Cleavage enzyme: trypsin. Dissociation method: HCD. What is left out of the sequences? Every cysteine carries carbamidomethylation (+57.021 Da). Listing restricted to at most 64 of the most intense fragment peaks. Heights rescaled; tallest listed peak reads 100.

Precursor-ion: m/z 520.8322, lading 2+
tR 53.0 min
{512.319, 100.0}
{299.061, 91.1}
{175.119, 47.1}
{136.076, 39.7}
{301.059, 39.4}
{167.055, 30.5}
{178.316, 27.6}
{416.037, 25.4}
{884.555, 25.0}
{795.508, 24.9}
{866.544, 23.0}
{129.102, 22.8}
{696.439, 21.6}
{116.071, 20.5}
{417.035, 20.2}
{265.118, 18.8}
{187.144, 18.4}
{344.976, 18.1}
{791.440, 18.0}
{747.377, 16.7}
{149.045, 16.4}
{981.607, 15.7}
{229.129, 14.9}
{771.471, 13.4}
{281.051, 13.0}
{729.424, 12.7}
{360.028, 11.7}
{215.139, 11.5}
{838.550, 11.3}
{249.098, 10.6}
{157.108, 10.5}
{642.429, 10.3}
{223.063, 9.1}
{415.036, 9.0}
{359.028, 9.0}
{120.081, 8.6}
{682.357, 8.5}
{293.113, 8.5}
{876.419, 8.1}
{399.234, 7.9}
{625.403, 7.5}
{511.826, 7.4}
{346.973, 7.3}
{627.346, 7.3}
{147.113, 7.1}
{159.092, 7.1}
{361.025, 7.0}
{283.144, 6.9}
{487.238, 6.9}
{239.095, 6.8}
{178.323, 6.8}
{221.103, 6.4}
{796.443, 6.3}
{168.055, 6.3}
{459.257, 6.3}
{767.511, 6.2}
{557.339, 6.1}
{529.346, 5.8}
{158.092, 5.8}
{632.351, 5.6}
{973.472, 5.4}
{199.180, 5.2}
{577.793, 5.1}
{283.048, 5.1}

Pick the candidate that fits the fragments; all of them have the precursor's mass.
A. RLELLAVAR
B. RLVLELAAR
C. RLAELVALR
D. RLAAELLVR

A

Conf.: confident
Annotation:
512.32,b4
175.12,y1
884.56,y8
795.51,b7
866.54,b8
696.44,b6
229.13,y2-NH3
771.47,y7
838.55,a8
157.11,y1-H2O
642.43,y6
399.23,b3
625.40,b5
511.83,p-H2O^2
767.51,a7
529.35,y5
158.09,y1-NH3